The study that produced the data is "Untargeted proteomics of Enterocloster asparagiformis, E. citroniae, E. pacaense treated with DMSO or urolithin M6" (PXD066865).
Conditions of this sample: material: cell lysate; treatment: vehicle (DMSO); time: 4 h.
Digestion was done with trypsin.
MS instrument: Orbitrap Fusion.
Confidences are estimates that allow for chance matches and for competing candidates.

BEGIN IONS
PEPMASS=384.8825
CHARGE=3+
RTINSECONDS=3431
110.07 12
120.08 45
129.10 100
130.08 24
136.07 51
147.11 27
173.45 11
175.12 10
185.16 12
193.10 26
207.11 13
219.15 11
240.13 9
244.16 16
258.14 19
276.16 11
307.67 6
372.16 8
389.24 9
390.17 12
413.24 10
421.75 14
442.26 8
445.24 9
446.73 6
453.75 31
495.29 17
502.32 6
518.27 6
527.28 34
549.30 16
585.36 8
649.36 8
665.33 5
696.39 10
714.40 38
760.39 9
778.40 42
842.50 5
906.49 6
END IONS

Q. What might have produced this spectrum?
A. VFKEM(ox)LIEK
ID confidence: 99%

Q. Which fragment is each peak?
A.
y1 147.11
y2 276.16
y3 389.24
y4 502.32
y5 649.36
y6 778.40
y7 906.49
y7++ 453.75
y8++ 527.28
y1-H2O 129.10
y1-NH3 130.08
y2-H2O 258.14
y5-CH4SO 585.36
y6-CH4SO 714.40
y6-H2O 760.39
y7-CH4SO 842.50
y7-CH4SO++ 421.75
y7-NH3++ 445.24
y8-CH4SO++ 495.29
a2 219.15
internal EM(ox)L-H2O 372.16
internal EM(ox)L 390.17
Imm-F 120.08

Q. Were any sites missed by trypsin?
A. 1 in total, after K3.

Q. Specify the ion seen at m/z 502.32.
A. m/z 502.32 is due to y4, that is, the last 4 residues (LIEK), charge 1+.

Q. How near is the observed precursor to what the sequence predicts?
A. Expected m/z 384.8826; deviation -0.3 ppm.